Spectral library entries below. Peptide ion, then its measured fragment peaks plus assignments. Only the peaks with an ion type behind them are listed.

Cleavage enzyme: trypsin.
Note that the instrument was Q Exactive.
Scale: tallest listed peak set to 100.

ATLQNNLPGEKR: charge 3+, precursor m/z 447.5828
101.072 8 immonium Q
102.055 2 immonium E
145.097 14 a2
155.082 6 b2-18
158.092 1 y1-17
173.092 9 b2
175.119 17 y1
187.144 11 TL-28 internal
197.129 3 TL-18 internal
215.139 3 TL internal
229.093 9 NN internal
242.150 6 LQ internal
243.109 3 QN internal
268.166 2 b3-18
284.123 5 PGE internal
286.187 2 y2-17
303.214 17 y2
342.177 2 NNL internal
350.213 1 y6^2
357.153 5 QNN internal
412.219 3 PGEK internal
432.259 1 y3
470.235 3 LQNN internal
489.278 9 y4
519.277 3 y9-18^2
569.306 6 y5-17
586.332 100 y5
699.412 6 y6
813.458 8 y7
910.477 3 y8-17
927.497 14 y8
Confidence in the match: 99%

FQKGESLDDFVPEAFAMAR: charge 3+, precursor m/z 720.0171
101.072 2 immonium Q
102.055 4 immonium E
104.054 1 immonium M
112.088 2 immonium R-17
120.082 81 immonium F
158.092 2 y1-17
173.130 3 SL-28 internal
175.119 10 y1
187.071 1 GE internal
199.108 12 PE-28 internal
201.124 2 SL internal
219.114 1 AF internal
227.104 15 PE internal
229.131 1 y2-17
231.062 1 DD internal
235.108 2 DF-28 internal
246.155 2 y2
259.108 2 b2-17
263.102 1 DF internal
276.134 6 b2
290.149 2 AFA internal
298.140 11 PEA internal
315.166 1 KGE internal
377.198 2 y3
402.195 1 KGES internal
445.208 1 PEAF internal
448.234 5 y4
510.735 2 b9^2
516.242 1 PEAFA internal
595.302 6 y5
659.305 1 b6-18
666.341 29 y6
795.381 19 y7
875.403 3 y8-17
892.437 100 y8
905.431 2 b8
991.501 2 y9
1002.444 2 b9-18
1020.461 8 b9
1167.544 2 b10
Confidence in the match: 99%

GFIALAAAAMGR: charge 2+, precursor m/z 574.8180
120.081 100 immonium F
175.120 34 y1
177.102 61 a2
185.129 29 IA internal
205.097 33 b2
214.118 19 AAA internal
318.181 27 b3
389.221 22 b4
505.253 32 y5
647.331 82 y7
760.416 50 y8
831.452 39 y9
Confidence in the match: 99%

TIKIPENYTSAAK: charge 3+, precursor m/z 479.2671
102.055 6 immonium E
129.103 100 y1-18
130.087 21 y1-17
131.082 2 SA-28 internal
136.076 83 immonium Y
147.113 25 y1
159.077 6 SA internal
187.145 65 a2
199.108 6 PE-28 internal
200.140 5 y2-18
201.123 2 y2-17
214.192 2 IK-28 internal
215.140 5 b2
218.150 17 y2
227.103 10 PE internal
242.114 6 TSA-18 internal
242.187 8 IK internal
250.117 2 NY-28 internal
260.125 4 TSA internal
278.116 2 NY internal
289.188 7 y3
341.146 12 PEN internal
343.234 3 b3
355.270 1 IKI internal
376.220 21 y4
438.309 5 b4-18
456.319 17 b4
468.286 3 KIPE internal
477.268 17 y5
481.737 1 y9-18^2
482.225 2 y9-17^2
490.741 3 y9^2
504.208 2 PENY internal
565.298 2 b10-18^2
640.334 3 y6
754.374 7 y7
980.462 13 y9
Confidence in the match: 99%

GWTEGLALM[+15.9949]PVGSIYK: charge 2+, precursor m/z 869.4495
102.055 11 immonium E
129.103 26 y1-18
130.087 19 y1-17
136.076 46 immonium Y
147.113 37 y1
216.115 34 a2
240.134 9 GSI-18 internal
242.150 13 GLA internal
244.112 41 b2
254.151 25 PVG internal
258.145 9 GSI internal
270.108 11 TEG-18 internal
288.120 27 TEG internal
310.177 28 y2
327.143 7 b3-18
341.182 24 PVGS internal
371.193 6 EGLA internal
423.261 6 y3
454.267 11 PVGSI internal
456.188 6 b4-18
510.295 6 y4
567.314 38 y5
745.422 10 y7-18
763.439 100 y7
846.471 38 y8-64
910.465 16 y8
1023.555 9 y9
1030.601 40 y10-64
1094.594 12 y10
1200.703 13 y12-64
Confidence in the match: 99%